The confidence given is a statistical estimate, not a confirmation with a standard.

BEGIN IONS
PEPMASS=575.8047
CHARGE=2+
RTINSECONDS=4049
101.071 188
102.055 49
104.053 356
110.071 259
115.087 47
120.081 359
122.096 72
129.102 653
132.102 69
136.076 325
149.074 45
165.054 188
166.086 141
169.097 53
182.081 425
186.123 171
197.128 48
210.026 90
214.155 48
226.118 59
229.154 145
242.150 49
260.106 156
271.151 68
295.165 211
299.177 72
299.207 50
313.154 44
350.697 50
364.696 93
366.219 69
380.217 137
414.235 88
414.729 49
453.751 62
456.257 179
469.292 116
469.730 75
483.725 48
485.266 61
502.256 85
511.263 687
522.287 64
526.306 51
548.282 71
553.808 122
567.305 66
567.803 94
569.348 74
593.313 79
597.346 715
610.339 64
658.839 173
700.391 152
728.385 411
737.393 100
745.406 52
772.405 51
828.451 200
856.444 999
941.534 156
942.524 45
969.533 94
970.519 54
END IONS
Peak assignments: 182.081 -> y1+ | 295.165 -> y2+ | 271.151 -> b2+ | 469.292 -> b4+ | 526.306 -> b5+ | 597.346 -> b6+ | 299.177 -> b6++ | 728.385 -> b7+ | 364.696 -> b7++ | 856.444 -> b8+ | 969.533 -> b9+ | 485.266 -> b9++ | 569.348 -> a6+ | 700.391 -> a7+ | 828.451 -> a8+ | 941.534 -> a9+ | 260.106 -> int(GAM) | 101.071 -> imm Q | 104.053 -> imm M | 136.076 -> imm Y
Call: NRVVGAMQLY
Estimated confidence: 0.99
Competing matches: n/a
Mods: none
Theoretical neutral mass: 1149.5965 Da
Order not shown by the fragments: N1-R2

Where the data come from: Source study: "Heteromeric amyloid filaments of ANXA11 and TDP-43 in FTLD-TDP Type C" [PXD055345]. Sample origin: Homo sapiens. Recorded for this sample: material: prefrontal cortex, sarkosyl-insoluble filament extract; clinical group: FTLD-TDP type C; extract: sarkosyl-insoluble, chymotrypsin digest; fraction: 4. Proteins were digested with chymotrypsin. The measurements used Q Exactive Plus as the mass spectrometer and HCD for fragmentation.